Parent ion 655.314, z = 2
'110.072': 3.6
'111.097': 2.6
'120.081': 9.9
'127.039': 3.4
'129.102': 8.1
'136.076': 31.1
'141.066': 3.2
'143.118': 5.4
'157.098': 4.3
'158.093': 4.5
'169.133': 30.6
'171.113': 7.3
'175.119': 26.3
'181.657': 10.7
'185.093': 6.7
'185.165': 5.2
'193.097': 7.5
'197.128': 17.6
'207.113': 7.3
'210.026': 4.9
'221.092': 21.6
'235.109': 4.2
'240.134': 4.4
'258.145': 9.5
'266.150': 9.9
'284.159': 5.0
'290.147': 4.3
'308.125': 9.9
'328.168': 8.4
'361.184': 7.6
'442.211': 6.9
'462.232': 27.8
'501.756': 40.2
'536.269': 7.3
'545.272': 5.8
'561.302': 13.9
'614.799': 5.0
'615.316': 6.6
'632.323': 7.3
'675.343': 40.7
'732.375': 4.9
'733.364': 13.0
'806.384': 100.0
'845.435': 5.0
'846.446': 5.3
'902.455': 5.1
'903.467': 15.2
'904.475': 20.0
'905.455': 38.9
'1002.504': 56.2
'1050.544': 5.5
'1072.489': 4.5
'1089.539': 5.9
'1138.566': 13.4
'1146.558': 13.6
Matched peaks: 175.119 [y1]; 290.147 [y2]; 361.184 [y3]; 462.232 [y4]; 561.302 [y5]; 675.343 [y6]; 806.384 [y7]; 905.455 [y8]; 1002.504 [y9]; 501.756 [y9++]; 1089.539 [y10]; 545.272 [y10++]; 1146.558 [y11]; 221.092 [b2]; 308.125 [b3]; 158.093 [y1-NH3]; 536.269 [y10-H2O++]; 193.097 [a2]; 157.098 [internal SP-CO]; 169.133 [internal PV-CO]; 185.093 [internal SP]; 197.128 [internal PV]; 266.150 [internal SPV-H2O]; 284.159 [internal SPV]; 328.168 [internal PVM]; 442.211 [internal PVMN]; 136.076 [Imm-Y]
Suggested sequence: YGSPVMNVTADR
P(correct): 0.99
Modified residues: none
Formula: C55H88N16O19S
Monoisotopic mass: 1308.6132 Da
Share of listed intensity explained: 73%
Bond coverage: 11 of 11
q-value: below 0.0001
From protein: Conserved protein (Rv2315c, P71897)
Location: 302-313
Species: Mycobacterium tuberculosis
Observed mass: 1308.613 Da
Order not shown by the fragments: none

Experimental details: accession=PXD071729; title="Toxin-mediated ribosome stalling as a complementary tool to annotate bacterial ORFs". Sampled organism(s): Mycobacterium tuberculosis H37Rv. Peptides were generated by digestion with trypsin. Spectrometer: Orbitrap Eclipse.